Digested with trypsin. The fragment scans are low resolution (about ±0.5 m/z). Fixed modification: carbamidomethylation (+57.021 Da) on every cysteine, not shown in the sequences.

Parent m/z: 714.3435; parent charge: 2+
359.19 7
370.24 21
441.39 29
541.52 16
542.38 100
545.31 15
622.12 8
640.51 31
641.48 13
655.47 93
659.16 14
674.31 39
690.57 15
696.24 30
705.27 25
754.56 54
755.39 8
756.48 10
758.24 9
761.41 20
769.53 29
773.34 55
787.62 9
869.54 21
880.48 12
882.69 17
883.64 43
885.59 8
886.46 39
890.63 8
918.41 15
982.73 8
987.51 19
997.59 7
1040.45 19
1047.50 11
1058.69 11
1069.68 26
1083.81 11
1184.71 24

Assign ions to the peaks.
y3 +GQR(+10.01): 370.24
y4 +A: 441.39
y5 +T: 542.38
y6 +I: 655.47
y7 +V: 754.56
y8 +E: 883.64
y9 +W: 1069.68
y10 +D: 1184.71
b3 +NED: 359.19
b4 +W: 545.31
b5 +E: 674.31
b6 +V: 773.34
b7 +I: 886.46
b8 +T: 987.51
b9 +A: 1058.69
b7-NH3: 869.54
prec-H2O^2+: 705.27

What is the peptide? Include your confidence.
NEDWEVITAGQR(+10.01) [99%]

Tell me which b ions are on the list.
b3, b4, b5, b6, b7, b8 and b9.

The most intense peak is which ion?
m/z 542.38: y5, the last 5 residues (TAGQR), charge 1+.

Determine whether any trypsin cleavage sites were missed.
None.